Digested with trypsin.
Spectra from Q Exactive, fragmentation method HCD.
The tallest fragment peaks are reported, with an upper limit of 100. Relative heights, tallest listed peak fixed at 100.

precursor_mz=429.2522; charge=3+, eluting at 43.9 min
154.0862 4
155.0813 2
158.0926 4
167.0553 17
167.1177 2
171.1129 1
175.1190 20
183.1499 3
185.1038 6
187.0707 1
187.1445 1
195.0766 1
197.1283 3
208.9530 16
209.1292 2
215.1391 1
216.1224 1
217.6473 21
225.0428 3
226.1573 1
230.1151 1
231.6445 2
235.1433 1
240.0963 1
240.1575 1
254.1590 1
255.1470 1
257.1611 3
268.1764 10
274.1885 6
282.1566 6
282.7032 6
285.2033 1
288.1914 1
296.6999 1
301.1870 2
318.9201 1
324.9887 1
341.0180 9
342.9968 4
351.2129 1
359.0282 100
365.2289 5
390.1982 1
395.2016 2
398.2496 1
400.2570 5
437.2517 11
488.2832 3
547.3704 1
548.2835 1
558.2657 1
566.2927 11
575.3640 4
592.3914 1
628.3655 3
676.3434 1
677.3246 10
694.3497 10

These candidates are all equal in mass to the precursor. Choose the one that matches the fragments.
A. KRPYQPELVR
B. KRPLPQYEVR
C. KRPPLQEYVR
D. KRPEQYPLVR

KRPPLQEYVR (C). Matched b and y ions per candidate: 3 for A, 7 for B, 9 for C and 3 for D.

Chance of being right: 0.99
Assignments: y1-NH3+ 158.09, y1+ 175.12, b4-NH3++ 231.64, b4++ 240.16, y2-NH3+ 257.16, b2-NH3+ 268.18, y2+ 274.19, b2+ 285.20, b5-NH3++ 288.19, b5++ 296.70, RPP internal 351.21, b3-NH3+ 365.23, y3+ 437.25, y4-H2O+ 548.28, y4+ 566.29, b5-NH3+ 575.36, b5+ 592.39, y5-H2O+ 676.34, y5-NH3+ 677.32, y5+ 694.35